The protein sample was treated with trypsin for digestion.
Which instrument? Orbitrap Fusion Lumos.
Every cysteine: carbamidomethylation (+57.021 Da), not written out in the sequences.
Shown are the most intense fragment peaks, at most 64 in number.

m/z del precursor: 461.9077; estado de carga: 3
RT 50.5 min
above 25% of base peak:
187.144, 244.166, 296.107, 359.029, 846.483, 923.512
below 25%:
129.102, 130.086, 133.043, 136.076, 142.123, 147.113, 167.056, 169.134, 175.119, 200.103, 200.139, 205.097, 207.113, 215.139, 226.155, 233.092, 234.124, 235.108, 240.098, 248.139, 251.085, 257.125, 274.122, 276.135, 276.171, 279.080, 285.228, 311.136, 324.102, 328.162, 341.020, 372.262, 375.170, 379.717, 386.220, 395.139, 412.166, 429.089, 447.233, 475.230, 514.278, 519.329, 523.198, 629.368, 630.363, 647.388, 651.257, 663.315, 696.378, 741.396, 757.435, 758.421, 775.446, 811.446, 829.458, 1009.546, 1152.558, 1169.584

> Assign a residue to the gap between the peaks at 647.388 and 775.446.
The peaks are 128.058 apart, matching glutamine (Q) with residue mass 128.059.

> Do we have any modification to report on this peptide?
None.

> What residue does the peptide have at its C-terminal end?
Lysine [K].

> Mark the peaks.
129.10 y1-H2O; 130.09 y1-NH3; 133.04 immonium C(cam); 136.08 immonium Y; 147.11 y1; 187.14 a2; 200.10 internal AQ; 207.11 internal YA-CO; 215.14 b2; 226.16 y2-H2O; 235.11 internal YA; 244.17 y2; 248.14 internal QF-CO; 257.13 internal QQ; 274.12 internal LC; 276.14 internal QF; 276.17 internal FK; 296.11 internal CY-CO; 324.10 internal CY; 328.16 internal AQQ; 372.26 y3; 375.17 b3; 379.72 y6-NH3++; 395.14 internal CYA; 475.23 internal AQQF; 519.33 y4; 523.20 internal CYAQ; 630.36 y5-NH3; 647.39 y5; 758.42 y6-NH3; 775.45 y6; 829.46 y7-NH3; 846.48 y7; 1009.55 y8; 1152.56 y9-NH3; 1169.58 y9

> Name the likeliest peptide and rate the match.
TLCYAQQFKPK
Probability correct: 0.99

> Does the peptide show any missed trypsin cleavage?
No missed cleavages.

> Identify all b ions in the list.
b2 and b3.

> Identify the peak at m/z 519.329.
That's y4 at m/z 519.329, in other words the last 4 residues (FKPK), charge 1+.

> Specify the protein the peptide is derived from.
Cytosol aminopeptidase (g.22071, A0A1B6F9Z0, Cuerna arida), residues 394 to 404; it is shared, with other genes numbering 2.